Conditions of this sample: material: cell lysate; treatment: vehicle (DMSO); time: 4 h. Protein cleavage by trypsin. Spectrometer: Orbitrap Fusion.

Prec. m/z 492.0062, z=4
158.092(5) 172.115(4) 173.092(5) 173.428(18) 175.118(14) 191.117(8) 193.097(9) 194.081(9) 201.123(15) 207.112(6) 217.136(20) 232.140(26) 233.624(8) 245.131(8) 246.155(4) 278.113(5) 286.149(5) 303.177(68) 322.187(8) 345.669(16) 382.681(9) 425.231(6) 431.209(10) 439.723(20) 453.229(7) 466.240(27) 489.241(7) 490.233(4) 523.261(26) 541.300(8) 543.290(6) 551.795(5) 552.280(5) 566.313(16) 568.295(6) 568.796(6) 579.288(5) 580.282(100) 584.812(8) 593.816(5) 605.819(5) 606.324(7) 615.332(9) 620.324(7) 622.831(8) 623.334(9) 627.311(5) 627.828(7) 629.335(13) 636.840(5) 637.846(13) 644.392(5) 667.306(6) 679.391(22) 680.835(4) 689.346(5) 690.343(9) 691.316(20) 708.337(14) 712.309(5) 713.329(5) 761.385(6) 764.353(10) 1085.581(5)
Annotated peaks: y1 +R = 175.118, y2 +G = 232.140, y3 +A = 303.177, y4 +Y = 466.240, y4++ = 233.624, y5 +G = 523.261, y6 +G = 580.282, y7 +Q = 708.337, b2 +ML = 245.131, b4 +AH = 453.229, b5 +L = 566.313, b6 +L = 679.391, b9 +KYD = 1085.581, b9++ = 543.290, b10++ +T = 593.816, b11++ +A = 629.335, y1-NH3 = 158.092, y3-NH3 = 286.149, y7-NH3 = 691.316, b10-H2O++ = 584.812, b11-H2O++ = 620.324, a2 = 217.136, a4 = 425.231, int(TA) = 173.092, int(GGY) = 278.113, int(LAH) = 322.187
Potential peptides: {"MLAHLLKYDTAQGGYAGR": 0.99}
PTMs: none
Chemical formula: C87H137N25O25S
Calculated mass: 1963.9938 Da
Precursor mass error: +1.0 ppm
Share of listed intensity explained: 60%
Bond coverage: 13 of 17
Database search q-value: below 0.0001
From protein: Glyceraldehyde 3-phosphate dehydrogenase, NAD binding domain protein (CLOSTASPAR_02115, C0CYN8)
Residues: 40-57
Species: [Clostridium] asparagiforme
Observed mass: 1963.996 Da
Residues the ladder does not order: M1-L2, A3-H4, K7-D9